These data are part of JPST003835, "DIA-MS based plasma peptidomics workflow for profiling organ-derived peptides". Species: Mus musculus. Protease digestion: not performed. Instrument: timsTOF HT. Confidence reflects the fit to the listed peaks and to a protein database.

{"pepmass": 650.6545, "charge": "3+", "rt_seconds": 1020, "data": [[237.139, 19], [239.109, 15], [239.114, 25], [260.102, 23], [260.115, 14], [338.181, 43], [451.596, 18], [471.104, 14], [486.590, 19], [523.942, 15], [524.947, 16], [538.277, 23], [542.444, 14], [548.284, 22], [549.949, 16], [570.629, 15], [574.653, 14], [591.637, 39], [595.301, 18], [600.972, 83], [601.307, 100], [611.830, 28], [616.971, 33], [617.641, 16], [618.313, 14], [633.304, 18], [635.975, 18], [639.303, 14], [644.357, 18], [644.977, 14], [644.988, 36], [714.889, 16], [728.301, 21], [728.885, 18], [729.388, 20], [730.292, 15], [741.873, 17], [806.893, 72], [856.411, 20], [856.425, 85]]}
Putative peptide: THVDSLRTQLAPHSEQM
Est. probability: 90%
PTMs: none
Theoretical neutral mass: 1948.9425 Da
Precursor error: -0.4 ppm
Intensity explained: 34%
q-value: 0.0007
Protein: Apolipoprotein A-I (Apoa1, Q00623)
Position in protein: 177-193
Precursor neutral mass: 1948.942 Da
Stretches of unproven order: D4-A11, P12-H13, S14-M17
Fragment matches: y6 = 728.301, y14(2+) = 806.893, y15(2+) = 856.425, y16(3+) = 616.971, b2 = 239.114, b3 = 338.181, b11(2+) = 611.830, b13(2+) = 728.885, precursor-NH3(3+) = 644.977, b13(2+) isotope = 729.388